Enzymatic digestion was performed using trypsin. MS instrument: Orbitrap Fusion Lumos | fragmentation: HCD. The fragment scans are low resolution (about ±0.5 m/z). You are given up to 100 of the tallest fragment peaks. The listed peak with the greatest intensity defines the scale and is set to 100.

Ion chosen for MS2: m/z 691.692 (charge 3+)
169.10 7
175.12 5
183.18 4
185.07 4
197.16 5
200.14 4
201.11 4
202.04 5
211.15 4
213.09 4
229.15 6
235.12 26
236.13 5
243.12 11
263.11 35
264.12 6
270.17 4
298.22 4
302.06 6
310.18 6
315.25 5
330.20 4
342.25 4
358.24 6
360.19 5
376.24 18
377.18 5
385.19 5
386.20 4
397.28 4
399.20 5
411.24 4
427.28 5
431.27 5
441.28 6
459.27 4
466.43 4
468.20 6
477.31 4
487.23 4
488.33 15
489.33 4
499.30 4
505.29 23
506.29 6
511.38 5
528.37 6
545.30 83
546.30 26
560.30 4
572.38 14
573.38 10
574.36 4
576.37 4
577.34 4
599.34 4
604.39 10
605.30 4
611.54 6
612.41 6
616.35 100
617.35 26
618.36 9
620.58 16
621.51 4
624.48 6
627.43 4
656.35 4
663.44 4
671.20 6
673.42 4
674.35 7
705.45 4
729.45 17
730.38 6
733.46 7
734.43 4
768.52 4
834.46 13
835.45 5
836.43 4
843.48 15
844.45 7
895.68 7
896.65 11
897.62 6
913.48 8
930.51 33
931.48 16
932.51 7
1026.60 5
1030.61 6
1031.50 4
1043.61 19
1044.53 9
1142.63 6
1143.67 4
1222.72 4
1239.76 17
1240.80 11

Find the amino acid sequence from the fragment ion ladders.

Given a precursor m/z of 691.692 and a charge of 3+, the neutral mass equals 2072.054 Da.

Start at 19.018 (water plus a proton) and follow the y series from the C-terminus:
y1 175.12: +156.10 = R
y3 360.19: +185.07 = a gap, perhaps A + N, or G + K/Q
y4 431.27: +71.08 = A
y5 488.33: +57.06 = G
y6 545.30: +56.97 = G
y7 616.35: +71.05 = A
y8 729.45: +113.10 = L/I
y9 843.48: +114.03 = N
y10 930.51: +87.03 = S
y11 1043.61: +113.10 = L/I
y12 1142.63: +99.02 = V
y13 1239.76: +97.13 = P
MH+ minus the last y ion: 833.30 = an unassigned stretch

b series, reading in from the N-terminus, initial value a proton (1.007):
b2 263.11: +262.10 = a gap, perhaps D + F, or D + M(+15.99), or M + M, or V + Y
b3 376.24: +113.13 = L/I
b4 505.29: +129.05 = E
b5 604.39: +99.10 = V
b6 733.46: +129.07 = E
b7 834.46: +101.00 = T
b9 1030.61: +196.15 = a gap, perhaps P + V

These steps get as far as [gap 262.10]LEVETPVLSNLAGGA[gap 185.07]R, leaving the gaps open. L = Leu or Ile.

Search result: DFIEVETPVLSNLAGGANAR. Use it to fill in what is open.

The gap of 262.10 is DF, calculated 262.095.
The gap of 185.07 is NA, calculated 185.080.
Its calculated mass is 2072.054 Da, and the precursor gives 2072.054.

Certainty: 0.99
Explained peaks:
175.12  y1
229.15  y2-NH3
235.12  a2
263.11  b2
342.25  y3-H2O
358.24  b3-H2O
360.19  y3
376.24  b3
377.18  b3 isotope
431.27  y4
487.23  b4-H2O
488.33  y5
489.33  y5 isotope
505.29  b4
506.29  b4 isotope
545.30  y6
546.30  y6 isotope
599.34  y7-NH3
604.39  b5
605.30  b5 isotope
616.35  y7
617.35  y7 isotope
620.58  y13++
729.45  y8
730.38  y8 isotope
733.46  b6
734.43  b6 isotope
834.46  b7
835.45  b7 isotope
843.48  y9
844.45  y9 isotope
913.48  b8-H2O or y10-NH3
930.51  y10
1030.61  b9
1031.50  b9 isotope
1043.61  y11
1044.53  y11 isotope
1142.63  y12
1239.76  y13
1240.80  y13 isotope